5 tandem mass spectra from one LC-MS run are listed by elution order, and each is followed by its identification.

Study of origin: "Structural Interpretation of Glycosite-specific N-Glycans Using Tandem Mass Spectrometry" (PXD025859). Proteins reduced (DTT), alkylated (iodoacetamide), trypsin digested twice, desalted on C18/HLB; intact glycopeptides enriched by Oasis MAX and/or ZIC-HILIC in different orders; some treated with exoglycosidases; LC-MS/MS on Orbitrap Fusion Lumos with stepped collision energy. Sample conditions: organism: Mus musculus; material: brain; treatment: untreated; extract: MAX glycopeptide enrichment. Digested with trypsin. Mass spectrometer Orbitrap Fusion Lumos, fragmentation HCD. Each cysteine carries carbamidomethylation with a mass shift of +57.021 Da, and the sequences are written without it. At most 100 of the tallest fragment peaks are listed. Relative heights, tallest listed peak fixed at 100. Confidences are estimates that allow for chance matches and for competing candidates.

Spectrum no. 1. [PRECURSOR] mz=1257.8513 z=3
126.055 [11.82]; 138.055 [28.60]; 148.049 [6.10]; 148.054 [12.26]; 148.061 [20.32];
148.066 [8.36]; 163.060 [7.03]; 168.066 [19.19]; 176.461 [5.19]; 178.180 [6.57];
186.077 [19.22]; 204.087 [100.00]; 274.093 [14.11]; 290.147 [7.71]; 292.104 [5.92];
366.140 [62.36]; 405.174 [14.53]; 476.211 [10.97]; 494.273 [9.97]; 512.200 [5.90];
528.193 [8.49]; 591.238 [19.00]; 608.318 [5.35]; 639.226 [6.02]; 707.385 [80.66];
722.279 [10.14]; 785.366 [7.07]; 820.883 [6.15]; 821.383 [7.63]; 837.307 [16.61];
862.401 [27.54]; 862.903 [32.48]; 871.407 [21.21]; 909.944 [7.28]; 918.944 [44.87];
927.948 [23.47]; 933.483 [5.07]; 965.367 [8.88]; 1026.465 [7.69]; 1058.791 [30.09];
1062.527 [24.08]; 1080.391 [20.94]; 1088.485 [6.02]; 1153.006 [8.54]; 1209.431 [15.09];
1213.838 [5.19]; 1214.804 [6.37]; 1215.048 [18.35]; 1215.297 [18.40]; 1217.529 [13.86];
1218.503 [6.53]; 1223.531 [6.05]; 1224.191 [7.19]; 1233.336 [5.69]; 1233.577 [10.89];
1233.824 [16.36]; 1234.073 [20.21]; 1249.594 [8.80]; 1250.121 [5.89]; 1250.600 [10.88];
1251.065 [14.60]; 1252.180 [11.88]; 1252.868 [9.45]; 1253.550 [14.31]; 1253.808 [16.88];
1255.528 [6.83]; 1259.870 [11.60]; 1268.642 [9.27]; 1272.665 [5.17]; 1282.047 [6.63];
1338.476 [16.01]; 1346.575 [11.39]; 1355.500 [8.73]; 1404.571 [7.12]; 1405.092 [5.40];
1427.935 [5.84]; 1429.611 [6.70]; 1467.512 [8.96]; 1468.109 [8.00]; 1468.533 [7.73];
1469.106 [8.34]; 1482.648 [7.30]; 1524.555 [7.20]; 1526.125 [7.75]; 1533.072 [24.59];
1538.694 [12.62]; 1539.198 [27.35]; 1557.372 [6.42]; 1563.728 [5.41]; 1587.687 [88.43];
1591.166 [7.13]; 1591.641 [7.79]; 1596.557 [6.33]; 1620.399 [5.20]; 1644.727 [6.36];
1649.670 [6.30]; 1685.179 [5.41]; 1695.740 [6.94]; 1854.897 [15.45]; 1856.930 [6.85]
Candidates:
- HSGLVNVPEEPIEEEEEEEEEEEDQDMDADDR - 0.99
Assignments: 290.147 -> y2 | 405.174 -> y3 | 476.211 -> y4 | 591.238 -> y5 | 722.279 -> y6 | 837.307 -> y7 | 965.367 -> y8 | 1080.391 -> y9 | 1209.431 -> y10 | 1338.476 -> y11 | 1467.512 -> y12 | 1596.557 -> y13 | 1355.500 -> y22++ | 1533.072 -> y25++ | 494.273 -> b5 | 608.318 -> b6 | 707.385 -> b7 | 933.483 -> b9 | 1062.527 -> b10 | 1272.665 -> b12 | 1088.485 -> b19++ | 1153.006 -> b20++ | 1217.529 -> b21++ | 1282.047 -> b22++ | 1346.575 -> b23++ | 1468.109 -> b25++ | 1524.555 -> y25-NH3++ | 1252.180 -> precursor-NH3+++

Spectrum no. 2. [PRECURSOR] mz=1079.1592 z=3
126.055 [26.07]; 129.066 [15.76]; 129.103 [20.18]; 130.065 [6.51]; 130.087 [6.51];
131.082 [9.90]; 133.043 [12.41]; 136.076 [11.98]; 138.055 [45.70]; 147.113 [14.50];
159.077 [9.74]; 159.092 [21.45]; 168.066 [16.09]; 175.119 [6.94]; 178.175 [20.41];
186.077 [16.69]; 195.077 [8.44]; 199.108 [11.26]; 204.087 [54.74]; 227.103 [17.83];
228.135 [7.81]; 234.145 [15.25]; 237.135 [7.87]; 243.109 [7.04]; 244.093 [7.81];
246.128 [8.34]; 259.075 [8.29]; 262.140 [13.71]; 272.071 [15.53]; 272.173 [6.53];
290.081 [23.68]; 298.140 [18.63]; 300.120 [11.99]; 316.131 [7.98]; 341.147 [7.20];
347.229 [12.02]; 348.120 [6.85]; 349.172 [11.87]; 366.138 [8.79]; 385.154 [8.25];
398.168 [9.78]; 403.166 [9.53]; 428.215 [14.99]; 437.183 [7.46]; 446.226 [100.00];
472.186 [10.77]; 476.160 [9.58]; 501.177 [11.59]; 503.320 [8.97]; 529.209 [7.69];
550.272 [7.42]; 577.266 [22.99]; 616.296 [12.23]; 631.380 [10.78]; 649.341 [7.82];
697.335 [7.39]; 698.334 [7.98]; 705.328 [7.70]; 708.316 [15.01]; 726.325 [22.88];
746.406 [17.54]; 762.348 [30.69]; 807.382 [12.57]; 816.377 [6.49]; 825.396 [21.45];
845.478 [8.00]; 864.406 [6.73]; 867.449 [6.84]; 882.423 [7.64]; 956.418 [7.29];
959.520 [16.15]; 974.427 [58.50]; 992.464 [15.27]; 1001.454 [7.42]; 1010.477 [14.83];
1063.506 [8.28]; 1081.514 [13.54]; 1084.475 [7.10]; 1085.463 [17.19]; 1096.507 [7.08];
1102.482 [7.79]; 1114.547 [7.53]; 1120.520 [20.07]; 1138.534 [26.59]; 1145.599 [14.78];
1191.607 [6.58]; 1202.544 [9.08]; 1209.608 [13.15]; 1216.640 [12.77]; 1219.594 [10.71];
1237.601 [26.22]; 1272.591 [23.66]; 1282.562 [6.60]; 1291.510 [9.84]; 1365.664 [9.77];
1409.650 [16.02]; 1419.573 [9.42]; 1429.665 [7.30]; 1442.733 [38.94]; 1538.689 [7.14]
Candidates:
- SAGDGTDWEKEDQCLTPEAWNVDQGVISK - 0.99
Assignments: 147.113 -> y1 | 234.145 -> y2 | 347.229 -> y3 | 503.320 -> y5 | 631.380 -> y6 | 746.406 -> y7 | 845.478 -> y8 | 959.520 -> y9 | 1145.599 -> y10 | 1216.640 -> y11 | 1442.733 -> y13 | 159.077 -> b2 | 1291.510 -> b12 | 1419.573 -> b13 | 129.103 -> y1-H2O | 130.087 -> y1-NH3 | 131.082 -> a2 | 133.043 -> Imm-C(cam) | 159.092 -> Imm-W

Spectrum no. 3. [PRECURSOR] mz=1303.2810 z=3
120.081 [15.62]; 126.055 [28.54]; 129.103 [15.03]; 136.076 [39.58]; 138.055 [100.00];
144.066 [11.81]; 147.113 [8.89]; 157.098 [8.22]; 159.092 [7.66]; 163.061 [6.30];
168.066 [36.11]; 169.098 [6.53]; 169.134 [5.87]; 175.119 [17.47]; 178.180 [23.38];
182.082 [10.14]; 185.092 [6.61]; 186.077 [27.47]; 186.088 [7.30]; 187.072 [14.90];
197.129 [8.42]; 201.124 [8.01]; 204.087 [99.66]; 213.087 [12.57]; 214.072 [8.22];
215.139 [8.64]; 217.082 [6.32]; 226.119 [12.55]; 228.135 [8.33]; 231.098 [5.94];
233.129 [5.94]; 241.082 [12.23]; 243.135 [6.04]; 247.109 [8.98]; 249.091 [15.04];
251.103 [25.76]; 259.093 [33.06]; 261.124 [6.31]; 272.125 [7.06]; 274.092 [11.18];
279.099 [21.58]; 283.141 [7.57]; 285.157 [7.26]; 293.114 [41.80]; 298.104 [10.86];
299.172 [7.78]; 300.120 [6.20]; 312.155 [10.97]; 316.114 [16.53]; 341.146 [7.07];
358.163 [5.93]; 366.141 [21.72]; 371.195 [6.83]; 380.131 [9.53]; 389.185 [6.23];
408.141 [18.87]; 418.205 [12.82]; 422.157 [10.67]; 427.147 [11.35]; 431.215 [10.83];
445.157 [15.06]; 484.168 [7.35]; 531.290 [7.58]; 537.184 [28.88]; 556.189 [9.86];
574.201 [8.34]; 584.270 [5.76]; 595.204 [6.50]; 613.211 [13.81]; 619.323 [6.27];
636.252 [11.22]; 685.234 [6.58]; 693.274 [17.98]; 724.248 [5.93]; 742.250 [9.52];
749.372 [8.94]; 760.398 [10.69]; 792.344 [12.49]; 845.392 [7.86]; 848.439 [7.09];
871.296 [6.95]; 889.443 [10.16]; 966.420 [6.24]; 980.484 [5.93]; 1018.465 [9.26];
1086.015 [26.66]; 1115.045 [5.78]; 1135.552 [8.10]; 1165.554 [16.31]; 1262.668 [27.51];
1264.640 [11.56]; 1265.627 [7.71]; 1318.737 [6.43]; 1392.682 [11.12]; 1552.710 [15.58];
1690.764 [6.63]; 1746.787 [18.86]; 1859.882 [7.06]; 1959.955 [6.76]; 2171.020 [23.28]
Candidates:
- TM[Oxidation]MACGGSIQTSVNALVPDVLGHCQVFEETQIGGER - 0.85
- TMM[Oxidation]ACGGSIQTSVNALVPDVLGHCQVFEETQIGGER - 0.05
Assignments (best match): 175.119 -> y1 | 418.205 -> y4 | 531.290 -> y5 | 760.398 -> y7 | 889.443 -> y8 | 1165.554 -> y10 | 1392.682 -> y12 | 1552.710 -> y13 | 845.392 -> y14++ | 1746.787 -> y15 | 1859.882 -> y16 | 2171.020 -> y19 | 1086.015 -> y19++ | 1135.552 -> y20++ | 249.091 -> b2 | 380.131 -> b3 | 185.092 -> b2-CH4SO | 120.081 -> Imm-F

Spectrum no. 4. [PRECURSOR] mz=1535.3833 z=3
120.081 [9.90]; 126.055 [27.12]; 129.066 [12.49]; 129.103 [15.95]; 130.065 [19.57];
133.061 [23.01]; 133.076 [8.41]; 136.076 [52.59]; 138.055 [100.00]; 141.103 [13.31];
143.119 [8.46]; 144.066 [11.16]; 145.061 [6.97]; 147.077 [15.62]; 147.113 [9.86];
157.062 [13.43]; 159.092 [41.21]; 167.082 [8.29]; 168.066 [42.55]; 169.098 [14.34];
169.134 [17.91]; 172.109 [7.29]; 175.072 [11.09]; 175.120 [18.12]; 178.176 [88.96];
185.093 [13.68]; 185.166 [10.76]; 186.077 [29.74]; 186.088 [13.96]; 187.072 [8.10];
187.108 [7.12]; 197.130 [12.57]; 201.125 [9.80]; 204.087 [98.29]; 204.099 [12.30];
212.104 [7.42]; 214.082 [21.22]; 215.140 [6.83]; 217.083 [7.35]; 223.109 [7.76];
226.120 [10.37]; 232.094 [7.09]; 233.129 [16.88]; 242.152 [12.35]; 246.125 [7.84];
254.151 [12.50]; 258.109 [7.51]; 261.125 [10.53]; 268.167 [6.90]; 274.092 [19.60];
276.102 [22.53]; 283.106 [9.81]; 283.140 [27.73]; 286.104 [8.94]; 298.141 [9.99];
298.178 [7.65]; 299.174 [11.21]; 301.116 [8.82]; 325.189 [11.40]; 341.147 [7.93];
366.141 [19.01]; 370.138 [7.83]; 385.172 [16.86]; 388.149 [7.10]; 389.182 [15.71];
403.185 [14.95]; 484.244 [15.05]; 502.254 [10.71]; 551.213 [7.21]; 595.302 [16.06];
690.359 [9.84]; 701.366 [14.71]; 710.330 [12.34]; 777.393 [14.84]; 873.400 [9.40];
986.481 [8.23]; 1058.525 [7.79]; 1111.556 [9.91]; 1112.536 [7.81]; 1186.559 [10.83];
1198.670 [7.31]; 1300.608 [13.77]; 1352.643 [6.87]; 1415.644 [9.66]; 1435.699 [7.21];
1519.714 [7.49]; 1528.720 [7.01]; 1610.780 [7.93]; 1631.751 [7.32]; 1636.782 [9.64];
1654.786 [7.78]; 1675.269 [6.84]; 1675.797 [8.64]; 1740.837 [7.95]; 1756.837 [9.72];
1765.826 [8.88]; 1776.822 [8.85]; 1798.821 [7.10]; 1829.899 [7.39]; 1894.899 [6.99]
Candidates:
- VSDTVVEPYNAVLSIHQLIENTDACFCIDNEALYDICFR - 0.90
Assignments: 175.120 -> y1 | 595.302 -> y4 | 710.330 -> y5 | 873.400 -> y6 | 986.481 -> y7 | 1186.559 -> y9 | 1300.608 -> y10 | 1415.644 -> y11 | 1528.720 -> y12 | 187.108 -> b2 | 403.185 -> b4 | 502.254 -> b5 | 1798.821 -> y30-H2O++ | 169.098 -> b2-H2O | 385.172 -> b4-H2O | 484.244 -> b5-H2O | 1765.826 -> b31-NH3++ | 120.081 -> Imm-F | 136.076 -> Imm-Y

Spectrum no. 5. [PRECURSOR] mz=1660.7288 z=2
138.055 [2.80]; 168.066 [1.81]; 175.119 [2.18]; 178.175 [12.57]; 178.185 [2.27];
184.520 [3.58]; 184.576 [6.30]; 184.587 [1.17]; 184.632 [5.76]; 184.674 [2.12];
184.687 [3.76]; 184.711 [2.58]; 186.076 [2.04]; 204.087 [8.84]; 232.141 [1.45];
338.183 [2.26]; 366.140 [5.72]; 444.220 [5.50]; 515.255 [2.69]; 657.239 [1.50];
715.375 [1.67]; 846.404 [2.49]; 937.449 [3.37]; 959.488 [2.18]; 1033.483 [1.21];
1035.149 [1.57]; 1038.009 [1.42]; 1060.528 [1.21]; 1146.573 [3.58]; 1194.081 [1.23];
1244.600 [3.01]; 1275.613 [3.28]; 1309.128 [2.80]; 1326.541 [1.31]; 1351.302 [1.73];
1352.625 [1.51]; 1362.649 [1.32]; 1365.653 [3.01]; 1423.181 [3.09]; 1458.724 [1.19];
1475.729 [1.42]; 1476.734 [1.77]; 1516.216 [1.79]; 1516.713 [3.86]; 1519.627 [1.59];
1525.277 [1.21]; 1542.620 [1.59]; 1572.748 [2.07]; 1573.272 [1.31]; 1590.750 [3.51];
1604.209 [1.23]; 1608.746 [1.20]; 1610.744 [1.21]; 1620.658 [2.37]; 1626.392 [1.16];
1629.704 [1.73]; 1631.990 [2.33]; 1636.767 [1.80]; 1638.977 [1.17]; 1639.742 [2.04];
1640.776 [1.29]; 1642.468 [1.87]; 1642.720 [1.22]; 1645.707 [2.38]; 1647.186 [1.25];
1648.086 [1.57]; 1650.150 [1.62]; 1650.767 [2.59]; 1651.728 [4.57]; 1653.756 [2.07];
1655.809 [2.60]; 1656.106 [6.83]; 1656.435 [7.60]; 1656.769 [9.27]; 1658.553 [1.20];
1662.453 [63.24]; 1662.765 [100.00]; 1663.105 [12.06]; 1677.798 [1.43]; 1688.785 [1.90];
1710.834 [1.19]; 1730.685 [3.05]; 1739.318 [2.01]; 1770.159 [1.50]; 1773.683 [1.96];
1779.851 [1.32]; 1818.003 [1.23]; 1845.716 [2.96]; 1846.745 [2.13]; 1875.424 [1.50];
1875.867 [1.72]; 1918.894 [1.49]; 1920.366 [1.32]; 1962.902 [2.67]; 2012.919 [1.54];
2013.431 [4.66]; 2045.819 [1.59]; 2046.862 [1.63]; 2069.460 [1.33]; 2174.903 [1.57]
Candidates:
- GLLGDATEEFIESLDSTTDEEEDEEEVYR - 0.90
Assignments: 175.119 -> y1 | 338.183 -> y2 | 1326.541 -> y10 | 1542.620 -> y12 | 1730.685 -> y14 | 1845.716 -> y15 | 2045.819 -> y17 | 2174.903 -> y18 | 1033.483 -> b10 | 1146.573 -> b11 | 1275.613 -> b12 | 1362.649 -> b13 | 1475.729 -> b14 | 1590.750 -> b15 | 1677.798 -> b16 | 1572.748 -> b15-H2O | 1651.728 -> precursor-H2O++ | 1476.734 -> b14 iso1